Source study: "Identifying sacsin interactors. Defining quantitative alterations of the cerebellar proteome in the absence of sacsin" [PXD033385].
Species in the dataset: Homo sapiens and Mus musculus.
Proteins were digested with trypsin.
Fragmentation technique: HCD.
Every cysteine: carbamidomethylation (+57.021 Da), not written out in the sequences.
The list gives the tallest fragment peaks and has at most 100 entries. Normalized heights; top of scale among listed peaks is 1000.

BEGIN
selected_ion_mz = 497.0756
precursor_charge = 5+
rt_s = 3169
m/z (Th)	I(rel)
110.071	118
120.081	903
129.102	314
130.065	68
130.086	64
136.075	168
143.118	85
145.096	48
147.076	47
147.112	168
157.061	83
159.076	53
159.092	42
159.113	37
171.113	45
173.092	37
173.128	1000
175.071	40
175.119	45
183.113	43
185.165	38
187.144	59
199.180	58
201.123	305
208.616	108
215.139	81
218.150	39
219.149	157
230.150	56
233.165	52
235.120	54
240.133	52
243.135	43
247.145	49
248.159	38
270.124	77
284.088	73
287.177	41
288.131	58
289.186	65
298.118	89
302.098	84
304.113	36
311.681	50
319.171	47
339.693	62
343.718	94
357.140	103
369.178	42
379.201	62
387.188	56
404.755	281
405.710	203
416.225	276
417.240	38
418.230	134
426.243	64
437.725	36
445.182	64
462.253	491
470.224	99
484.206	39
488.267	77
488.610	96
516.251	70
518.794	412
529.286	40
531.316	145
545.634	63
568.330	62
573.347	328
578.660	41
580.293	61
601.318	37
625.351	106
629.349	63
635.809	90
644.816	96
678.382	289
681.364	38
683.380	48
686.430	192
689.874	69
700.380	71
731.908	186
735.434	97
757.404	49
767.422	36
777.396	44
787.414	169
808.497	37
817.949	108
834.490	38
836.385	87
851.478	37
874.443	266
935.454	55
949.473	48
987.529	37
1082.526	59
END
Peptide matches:
* ISGETIFVTAPHEATAGIIGVNRK | 0.90
Explained intensity: 39%
Assigned peaks: 147.11 is y1, 573.35 is y5, 287.18 is y5^2, 686.43 is y6, 343.72 is y6^2, 683.38 is y13^2, 731.91 is y14^2, 767.42 is y15^2, 817.95 is y16^2, 545.63 is y16^3, 578.66 is y17^3, 201.12 is b2, 387.19 is b4, 601.32 is b6, 129.10 is y1-H2O, 130.09 is y1-NH3, 183.11 is b2-H2O, 240.13 is b3-H2O, 369.18 is b4-H2O, 470.22 is b5-H2O, 173.13 is a2, 230.15 is a3, 110.07 is immonium H, 120.08 is immonium F
Probably co-isolated: EWFLEAAK, 2+, precursor 497.25. Ions: 218.15 is y2, 289.19 is y3, 418.23 is y4, 531.32 is y5, 678.38 is y6